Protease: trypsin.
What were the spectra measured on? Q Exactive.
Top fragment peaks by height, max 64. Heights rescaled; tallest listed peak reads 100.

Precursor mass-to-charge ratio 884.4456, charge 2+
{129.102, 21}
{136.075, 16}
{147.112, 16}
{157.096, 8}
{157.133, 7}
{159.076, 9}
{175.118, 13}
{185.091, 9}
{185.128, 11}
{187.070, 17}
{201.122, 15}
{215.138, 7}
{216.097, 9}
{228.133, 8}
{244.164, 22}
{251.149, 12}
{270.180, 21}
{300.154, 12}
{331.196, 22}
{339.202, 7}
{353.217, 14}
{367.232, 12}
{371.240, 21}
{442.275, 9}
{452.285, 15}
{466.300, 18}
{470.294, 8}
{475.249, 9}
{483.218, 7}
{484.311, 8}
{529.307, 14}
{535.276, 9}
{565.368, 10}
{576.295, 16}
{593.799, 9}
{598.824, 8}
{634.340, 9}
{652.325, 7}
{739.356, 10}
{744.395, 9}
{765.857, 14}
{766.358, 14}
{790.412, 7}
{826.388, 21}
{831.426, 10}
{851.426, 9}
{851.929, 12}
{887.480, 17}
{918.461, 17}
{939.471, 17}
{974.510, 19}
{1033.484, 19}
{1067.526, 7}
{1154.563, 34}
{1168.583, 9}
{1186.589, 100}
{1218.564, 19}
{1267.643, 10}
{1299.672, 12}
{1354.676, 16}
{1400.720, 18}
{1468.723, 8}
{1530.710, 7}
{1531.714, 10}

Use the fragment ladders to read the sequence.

From precursor m/z 884.4456 and charge 2+, the neutral mass comes to 1766.877 Da.

In the y series, reading runs from the C-terminus and begins at water plus a proton (19.018):
y1 147.112: +128.094 = K
y3 331.196: +184.084 = a mass that would fit P + S
y5 475.249: +144.053 = a mass that would fit G + S
y6 576.295: +101.046 = T
y7 739.356: +163.061 = Y
y8 826.388: +87.032 = S
y9 939.471: +113.083 = L/I
y10 1067.526: +128.055 = Q
y11 1154.563: +87.037 = S
y12 1267.643: +113.080 = L/I
y13 1354.676: +87.033 = S
y14 1468.723: +114.047 = N
The whole peptide (MH+) lies 299.16 above the last y ion, matching a mass that would fit L/I + W

b series, read from the N-terminus, beginning at a proton (1.007):
b ion 187.070: +186.063 = a mass that would fit W, or A + D, or E + G
b ion 300.154: +113.084 = L/I

Together the steps give [186.063]LNSLSQLSYT[144.053][184.084]K, with each open stretch written as its mass. L is written for L/I.

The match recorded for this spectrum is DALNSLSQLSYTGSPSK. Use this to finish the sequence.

186.063 = DA (calculated 186.064)
144.053 = GS (calculated 144.053)
184.084 = PS (calculated 184.085)
Its calculated mass is 1766.869 Da, and the precursor gives 1766.877.

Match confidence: almost certain, 99%
Labelled peaks: y1 = 147.112; y3 = 331.196; y5 = 475.249; y6 = 576.295; y7 = 739.356; y8 = 826.388; y9 = 939.471; y10 = 1067.526; y11 = 1154.563; y12 = 1267.643; y13 = 1354.676; y14 = 1468.723; b2 = 187.070; b3 = 300.154; y1-H2O = 129.102; b5-H2O = 483.218; a2 = 159.076; imm(Y) = 136.075